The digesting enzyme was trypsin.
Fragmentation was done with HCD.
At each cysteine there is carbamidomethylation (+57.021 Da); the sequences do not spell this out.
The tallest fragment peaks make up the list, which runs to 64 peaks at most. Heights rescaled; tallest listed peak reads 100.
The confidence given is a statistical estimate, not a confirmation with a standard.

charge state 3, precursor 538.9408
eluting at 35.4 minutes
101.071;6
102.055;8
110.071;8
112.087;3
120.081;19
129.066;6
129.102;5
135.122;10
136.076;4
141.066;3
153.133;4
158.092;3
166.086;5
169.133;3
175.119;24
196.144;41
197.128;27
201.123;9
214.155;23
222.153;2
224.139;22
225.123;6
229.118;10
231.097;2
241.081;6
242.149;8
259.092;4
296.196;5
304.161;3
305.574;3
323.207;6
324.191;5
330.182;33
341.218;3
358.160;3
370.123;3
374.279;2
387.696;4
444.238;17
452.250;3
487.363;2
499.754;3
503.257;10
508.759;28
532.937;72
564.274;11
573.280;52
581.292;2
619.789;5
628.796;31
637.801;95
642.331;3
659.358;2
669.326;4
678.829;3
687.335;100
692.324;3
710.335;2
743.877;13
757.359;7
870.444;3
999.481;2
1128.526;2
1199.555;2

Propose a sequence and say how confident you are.
QLVEEELDRAQER (confident)

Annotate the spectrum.
175.119 y1, 304.161 y2, 503.257 y4, 659.358 y5, 330.182 y5 2+, 387.696 y6 2+, 444.238 y7 2+, 508.759 y8 2+, 573.280 y9 2+, 637.801 y10 2+, 687.335 y11 2+, 743.877 y12 2+, 242.149 b2, 341.218 b3, 158.092 y1-NH3, 642.331 y5-NH3, 757.359 y6-NH3, 870.444 y7-NH3, 999.481 y8-NH3, 499.754 y8-H2O 2+, 1128.526 y9-NH3, 564.274 y9-H2O 2+, 628.796 y10-H2O 2+, 678.829 y11-NH3 2+, 224.139 b2-H2O, 225.123 b2-NH3, 323.207 b3-H2O, 324.191 b3-NH3, 452.250 b4-H2O, 581.292 b5-H2O, 710.335 b6-H2O, 101.071 a1, 214.155 a2, 532.937 parent-H2O 3+, 201.123 internal VE-CO, 229.118 internal VE, 231.097 internal EE-CO, 241.081 internal EE-H2O, 259.092 internal EE, 358.160 internal VEE, 102.055 E immonium, 112.087 R-NH3 immonium